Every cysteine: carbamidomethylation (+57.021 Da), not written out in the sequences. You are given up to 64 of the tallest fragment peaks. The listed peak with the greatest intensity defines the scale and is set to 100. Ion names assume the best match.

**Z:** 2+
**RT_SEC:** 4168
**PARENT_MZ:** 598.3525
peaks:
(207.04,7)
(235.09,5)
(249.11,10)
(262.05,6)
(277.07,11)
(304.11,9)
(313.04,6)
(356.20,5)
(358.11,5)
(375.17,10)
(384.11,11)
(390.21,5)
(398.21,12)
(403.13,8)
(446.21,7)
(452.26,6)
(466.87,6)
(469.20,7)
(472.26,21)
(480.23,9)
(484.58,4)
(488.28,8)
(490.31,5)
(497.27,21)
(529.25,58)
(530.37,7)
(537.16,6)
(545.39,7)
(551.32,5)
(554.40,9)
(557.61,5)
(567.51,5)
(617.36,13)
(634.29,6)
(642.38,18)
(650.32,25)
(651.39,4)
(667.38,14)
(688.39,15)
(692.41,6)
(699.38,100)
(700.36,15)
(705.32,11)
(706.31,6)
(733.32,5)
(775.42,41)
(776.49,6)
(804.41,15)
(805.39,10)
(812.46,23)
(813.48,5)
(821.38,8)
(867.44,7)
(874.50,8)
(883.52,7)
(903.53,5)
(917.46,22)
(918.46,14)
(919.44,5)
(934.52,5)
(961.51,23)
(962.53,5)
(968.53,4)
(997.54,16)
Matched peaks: 356.20 -> a4; 384.11 -> b4; 469.20 -> a5; 480.23 -> b5-NH3; 497.27 -> b5; 529.25 -> y5; 530.37 -> y5 iso1; 554.40 -> b6; 642.38 -> y6; 650.32 -> b7-NH3; 651.39 -> b7-NH3 iso1; 667.38 -> b7; 699.38 -> y7; 700.36 -> y7 iso1; 812.46 -> y8; 813.48 -> y8 iso1; 883.52 -> y9; 997.54 -> y10
Call: VVNALGIPIDGK
Reliability: very likely, 90%
Alternative assignments: none
Modifications: none
Molecular formula: C54H94N14O16
Calculated monoisotopic mass: 1194.6972 Da
Cleavages seen: 6 of 11
Taxon: Mesomycoplasma hyopneumoniae
Order not fixed by the main ion series: P8-K12

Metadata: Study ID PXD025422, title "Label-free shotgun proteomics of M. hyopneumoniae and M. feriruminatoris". Species in the dataset: Mesomycoplasma hyopneumoniae 232 and Mycoplasma feriruminatoris. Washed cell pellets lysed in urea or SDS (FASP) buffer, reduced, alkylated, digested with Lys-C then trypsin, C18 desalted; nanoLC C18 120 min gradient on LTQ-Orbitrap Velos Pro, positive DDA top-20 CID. The sample: strain: 232; material: cells; medium: Hayflick medium without glucose with 0.5% sodium pyruvate; time: 48 h growth. Digest: trypsin. Note that the data were acquired on LTQ Orbitrap Velos with CID fragmentation. Low-resolution MS/MS; allow 0.5 m/z on fragment masses.